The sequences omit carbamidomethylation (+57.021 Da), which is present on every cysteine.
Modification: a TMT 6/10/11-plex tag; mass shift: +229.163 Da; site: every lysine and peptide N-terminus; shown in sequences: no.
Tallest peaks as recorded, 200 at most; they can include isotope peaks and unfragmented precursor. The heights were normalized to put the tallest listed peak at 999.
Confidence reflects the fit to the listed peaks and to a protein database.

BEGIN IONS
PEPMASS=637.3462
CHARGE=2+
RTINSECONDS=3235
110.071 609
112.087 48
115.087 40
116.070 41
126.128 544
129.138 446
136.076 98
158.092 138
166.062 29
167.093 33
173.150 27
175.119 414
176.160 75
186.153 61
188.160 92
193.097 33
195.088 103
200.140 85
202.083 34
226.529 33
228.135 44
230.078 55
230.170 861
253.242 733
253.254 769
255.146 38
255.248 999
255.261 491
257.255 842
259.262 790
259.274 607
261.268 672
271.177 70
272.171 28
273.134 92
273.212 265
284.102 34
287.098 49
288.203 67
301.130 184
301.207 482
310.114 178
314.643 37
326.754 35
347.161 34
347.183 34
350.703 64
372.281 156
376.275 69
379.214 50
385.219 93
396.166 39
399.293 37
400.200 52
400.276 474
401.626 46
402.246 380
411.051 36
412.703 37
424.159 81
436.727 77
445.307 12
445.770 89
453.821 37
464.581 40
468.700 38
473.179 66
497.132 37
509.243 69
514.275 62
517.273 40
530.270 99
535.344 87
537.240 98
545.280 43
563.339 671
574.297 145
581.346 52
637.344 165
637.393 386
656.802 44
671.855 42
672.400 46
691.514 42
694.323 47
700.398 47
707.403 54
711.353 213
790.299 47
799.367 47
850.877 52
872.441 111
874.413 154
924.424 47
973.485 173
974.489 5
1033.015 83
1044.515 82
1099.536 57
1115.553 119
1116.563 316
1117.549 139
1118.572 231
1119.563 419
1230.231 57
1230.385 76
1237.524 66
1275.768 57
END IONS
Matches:
  AVYHGDNLR (99%)
PTMs: only the fixed ones; Monoisotopic mass: 1272.6778 Da; Share of listed intensity explained: 42%; Residues whose order the peaks leave open: none
Identified fragments: 230.17: tag ion, 563.34: b3+, 110.07: imm(H), 126.13: tag reporter, 301.21: b1+, 400.28: b2+, 129.14: tag reporter, 175.12: y1+, 402.25: y3+, 273.21: a1+, 711.35: y6+, 310.11: int HGD, 973.49: y8+, 637.34: precursor++, 372.28: a2+, 874.41: y7+, 574.30: y5+, 158.09: y1-NH3+, 872.44: b6+, 136.08: imm(Y), 385.22: y3-NH3+, 535.34: a3+, 424.16: int HGDN, 436.73: b6++, 271.18: y2-NH3+, 288.20: y2+, 473.18: int YHGD, 350.70: b4++, 400.20: int VYH, 379.21: b5++, 287.10: int GDN, 112.09: imm(R-NH3), 694.32: y6-NH3+, 700.40: b4+, 672.40: a4+, 517.27: y4+, 974.49: y8+ M+1

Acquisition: Species: Mytilus galloprovincialis. Experimental condition: material: oocytes; multiplexed conditions: seawater control, DMSO 1.5 M, ethylene glycol 1.5 M, each cryoprotectant with flash freezing or monitored slow freezing; fraction: 2. Proteins were subjected to digestion with trypsin. What were the spectra measured on? LTQ Orbitrap Elite.